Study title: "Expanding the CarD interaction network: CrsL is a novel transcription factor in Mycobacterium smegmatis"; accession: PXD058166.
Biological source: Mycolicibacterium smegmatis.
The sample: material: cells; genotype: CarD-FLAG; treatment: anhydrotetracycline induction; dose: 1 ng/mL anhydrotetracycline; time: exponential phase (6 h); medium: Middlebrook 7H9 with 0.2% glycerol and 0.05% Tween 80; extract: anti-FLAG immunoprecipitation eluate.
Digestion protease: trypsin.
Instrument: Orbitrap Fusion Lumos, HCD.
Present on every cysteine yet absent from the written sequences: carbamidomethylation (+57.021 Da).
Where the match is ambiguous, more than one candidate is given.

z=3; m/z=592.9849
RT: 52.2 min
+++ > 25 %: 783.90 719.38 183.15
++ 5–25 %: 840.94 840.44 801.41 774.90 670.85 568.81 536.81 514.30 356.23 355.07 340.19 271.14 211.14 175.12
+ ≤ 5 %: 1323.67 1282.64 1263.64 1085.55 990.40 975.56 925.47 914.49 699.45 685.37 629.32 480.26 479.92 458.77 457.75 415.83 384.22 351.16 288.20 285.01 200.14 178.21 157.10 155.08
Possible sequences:
1. PLEPGFGYTLGNSLRR - fairly confident, 90%
Modified residues: none; Elemental formula: C80H125N23O23; Mass error: +0.6 ppm; Bond coverage: 7 of 15; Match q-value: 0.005; Protein match: DNA-directed RNA polymerase subunit alpha (rpoA, A0QSL8); Residues: 25-40; Taxon: Mycolicibacterium smegmatis; Precursor neutral mass: 1775.933 Da; Stretches of unproven order: G5-F6, G7-Y8, T9-R15
Annotated peaks: 719.38 = y13 2+ | 183.15 = a2 | 783.90 = y14 2+ | 211.14 = b2 | 840.94 = y15 2+ 13C | 340.19 = b3 | 840.44 = y15 2+ | 774.90 = y14-H2O 2+ | 670.85 = y12 2+ | 568.81 = y10 2+ | 175.12 = y1 | 685.37 = y6-NH3 | 458.77 = y8 2+ | 479.92 = y13 3+ | 1323.67 = y12-NH3 | 155.08 = internal PG